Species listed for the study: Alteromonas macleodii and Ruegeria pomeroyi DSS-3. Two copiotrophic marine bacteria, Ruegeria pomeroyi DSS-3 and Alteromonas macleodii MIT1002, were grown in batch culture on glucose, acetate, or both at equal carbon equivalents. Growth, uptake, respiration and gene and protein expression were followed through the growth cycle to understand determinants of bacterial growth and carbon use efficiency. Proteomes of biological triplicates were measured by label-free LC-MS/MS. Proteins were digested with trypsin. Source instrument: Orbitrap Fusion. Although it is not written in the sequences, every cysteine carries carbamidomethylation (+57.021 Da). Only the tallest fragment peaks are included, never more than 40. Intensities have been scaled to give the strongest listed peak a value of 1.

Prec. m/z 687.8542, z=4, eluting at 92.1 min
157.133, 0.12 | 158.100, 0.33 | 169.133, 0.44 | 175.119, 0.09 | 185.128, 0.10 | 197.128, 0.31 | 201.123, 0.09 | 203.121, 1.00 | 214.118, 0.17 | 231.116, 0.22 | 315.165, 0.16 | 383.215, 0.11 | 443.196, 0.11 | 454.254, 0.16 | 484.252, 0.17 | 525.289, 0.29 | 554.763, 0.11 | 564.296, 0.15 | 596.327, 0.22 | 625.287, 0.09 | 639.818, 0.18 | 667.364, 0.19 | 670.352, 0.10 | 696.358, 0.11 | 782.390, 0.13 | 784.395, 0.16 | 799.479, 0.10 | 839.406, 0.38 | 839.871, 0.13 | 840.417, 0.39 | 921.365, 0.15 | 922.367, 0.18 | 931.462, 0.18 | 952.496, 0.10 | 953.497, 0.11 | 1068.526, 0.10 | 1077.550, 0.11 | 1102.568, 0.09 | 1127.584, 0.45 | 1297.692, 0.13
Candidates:
* MVGGVTPGKGGMEHLGLPVFNSVHEAK - 90%
PTMs: none
Theoretical neutral mass: 2747.3887 Da
Mass error: -0.4 ppm
Share of listed intensity explained: 39%
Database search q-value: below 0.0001
Protein's organism: Ruegeria pomeroyi
Observed mass: 2747.388 Da
Order not shown by the fragments: M1-V2, G3-T6, P7-L15, G16-L17, P18-V19, S22-V23, H24-K27
Identified fragments: 484.252 [y(4)]; 670.352 [y(6) +SV]; 784.395 [y(7) +N]; 931.462 [y(8) +F]; 1127.584 [y(10) +PV]; 564.296 [y(10)^2]; 1297.692 [y(12) +GL]; 1102.568 [y(21)^2]; 231.116 [b(2) +MV]; 201.123 [y(2)-17]; 203.121 [a(2)]; 214.118 [internal-VGG]; 315.165 [internal-GGVT]
Likely co-fragmented peptide: IAPVMDSEFDLGDAAAAHAR [z=3] - 175.119 [y(1)]; 185.128 [b(2)]; 383.215 [y(3)]; 454.254 [y(4)]; 525.289 [y(5)]; 596.327 [y(6)]; 667.364 [y(7)]; 782.390 [y(8)]; 839.406 [y(9)]; 952.496 [y(10)]